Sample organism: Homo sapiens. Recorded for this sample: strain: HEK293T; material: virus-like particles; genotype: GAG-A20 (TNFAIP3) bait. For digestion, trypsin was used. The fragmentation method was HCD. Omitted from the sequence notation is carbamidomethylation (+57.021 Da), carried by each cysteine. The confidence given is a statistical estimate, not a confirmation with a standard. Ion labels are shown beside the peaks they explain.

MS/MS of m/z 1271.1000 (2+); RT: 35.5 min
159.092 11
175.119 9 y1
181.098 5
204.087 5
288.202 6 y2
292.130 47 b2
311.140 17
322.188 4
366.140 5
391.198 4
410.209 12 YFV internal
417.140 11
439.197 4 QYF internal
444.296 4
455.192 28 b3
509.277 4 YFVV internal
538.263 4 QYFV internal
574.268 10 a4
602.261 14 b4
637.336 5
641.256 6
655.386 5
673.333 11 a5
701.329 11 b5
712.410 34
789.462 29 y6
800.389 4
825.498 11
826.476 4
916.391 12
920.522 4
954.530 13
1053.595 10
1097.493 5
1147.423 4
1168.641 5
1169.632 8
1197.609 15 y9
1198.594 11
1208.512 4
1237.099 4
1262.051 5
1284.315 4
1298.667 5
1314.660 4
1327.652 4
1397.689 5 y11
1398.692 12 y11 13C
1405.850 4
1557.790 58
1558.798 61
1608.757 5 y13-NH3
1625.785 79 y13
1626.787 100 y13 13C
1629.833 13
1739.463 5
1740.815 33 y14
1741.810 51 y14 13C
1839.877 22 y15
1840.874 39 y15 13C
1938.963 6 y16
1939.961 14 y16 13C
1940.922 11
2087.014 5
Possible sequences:
1) YQYFVVDPMAEYNMPQYILR isolated at M+1: 0.70
2) YQYFVVDPMAEYN(deam)MPQYILR: 0.20
Precursor neutral mass: 2540.185 Da (M+1 peak)